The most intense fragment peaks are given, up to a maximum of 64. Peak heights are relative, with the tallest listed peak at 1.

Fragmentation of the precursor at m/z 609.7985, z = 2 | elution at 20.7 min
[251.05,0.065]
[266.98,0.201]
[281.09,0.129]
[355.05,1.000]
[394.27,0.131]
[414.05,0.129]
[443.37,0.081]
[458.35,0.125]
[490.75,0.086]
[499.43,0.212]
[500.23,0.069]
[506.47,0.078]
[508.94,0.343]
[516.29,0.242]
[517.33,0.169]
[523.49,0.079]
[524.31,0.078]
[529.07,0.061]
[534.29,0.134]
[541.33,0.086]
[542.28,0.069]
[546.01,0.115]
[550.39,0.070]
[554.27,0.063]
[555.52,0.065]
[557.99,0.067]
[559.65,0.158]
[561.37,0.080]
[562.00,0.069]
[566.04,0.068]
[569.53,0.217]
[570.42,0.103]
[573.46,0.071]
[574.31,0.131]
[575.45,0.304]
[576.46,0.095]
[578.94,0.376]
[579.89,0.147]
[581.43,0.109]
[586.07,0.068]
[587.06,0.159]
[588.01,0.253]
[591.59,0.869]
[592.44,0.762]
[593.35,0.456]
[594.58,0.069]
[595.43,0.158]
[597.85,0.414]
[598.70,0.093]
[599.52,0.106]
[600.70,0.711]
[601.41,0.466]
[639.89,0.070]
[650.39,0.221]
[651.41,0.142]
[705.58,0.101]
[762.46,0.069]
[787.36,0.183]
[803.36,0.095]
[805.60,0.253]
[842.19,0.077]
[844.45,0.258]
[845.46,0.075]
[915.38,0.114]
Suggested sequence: TTTAGHGSMSLR
Probability: 99%
Not ruled out: none
Modified residues: none; Elemental formula: C48H83N17O18S; Calculated monoisotopic mass: 1217.5823 Da; Backbone bonds with an ion: 5 of 11; Observed mass: 1217.582 Da
Fragment assignments:
- y7++, 394.27
- y9++, 458.35
- y4, 506.47
- y10++, 508.94
- a6, 541.33
- p-H2O++, 600.70
- y6, 650.39
- y7, 787.36
- y8 or b9, 844.45
- y9, 915.38

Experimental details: The sample originates from Clostridioides difficile 050-P50-2011. Sample details: material: cells (cytoplasmic proteome); genotype: wild type; treatment: low iron; dose: 0.2 µM iron; time: exponential growth phase; medium: Clostridium difficile minimal medium (CDMM). Protease: trypsin. MS instrument: LTQ Orbitrap Elite | fragmentation: CID. Low-resolution MS/MS; allow 0.5 m/z on fragment masses.